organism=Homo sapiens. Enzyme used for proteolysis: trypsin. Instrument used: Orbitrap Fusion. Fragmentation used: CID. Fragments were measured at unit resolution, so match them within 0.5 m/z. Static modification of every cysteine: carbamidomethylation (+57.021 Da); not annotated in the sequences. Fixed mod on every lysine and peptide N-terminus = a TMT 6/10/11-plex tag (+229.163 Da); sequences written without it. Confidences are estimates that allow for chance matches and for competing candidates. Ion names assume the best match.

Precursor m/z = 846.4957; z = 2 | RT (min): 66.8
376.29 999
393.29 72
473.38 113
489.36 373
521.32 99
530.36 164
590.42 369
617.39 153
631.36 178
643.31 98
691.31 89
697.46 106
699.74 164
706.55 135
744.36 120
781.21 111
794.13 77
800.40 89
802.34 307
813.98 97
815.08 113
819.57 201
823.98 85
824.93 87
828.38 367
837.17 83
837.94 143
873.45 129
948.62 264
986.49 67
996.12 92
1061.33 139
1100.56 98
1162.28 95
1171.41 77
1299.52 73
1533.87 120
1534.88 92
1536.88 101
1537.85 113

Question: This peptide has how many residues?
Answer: 11 residues in total.

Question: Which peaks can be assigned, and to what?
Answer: 376.29 = y1 | 473.38 = y2 | 530.36 = y3 | 631.36 = y4 | 744.36 = y5 | 873.45 = y6 | 986.49 = y7 | 1100.56 = y8 | 1171.41 = y9 | 393.29 = b1 | 521.32 = b2 | 706.55 = b4 | 819.57 = b5 | 948.62 = b6 | 802.34 = b5-NH3

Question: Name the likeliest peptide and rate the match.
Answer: YQANLEITGPK
Certainty: high, 90%

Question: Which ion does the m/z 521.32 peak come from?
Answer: The peak at m/z 521.32 is assigned to b2, which represents the first 2 residues (YQ), charge 1+.

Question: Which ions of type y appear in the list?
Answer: y1, y2, y3, y4, y5, y6, y7, y8 and y9.

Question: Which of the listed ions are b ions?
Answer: b1, b2, b4, b5 and b6.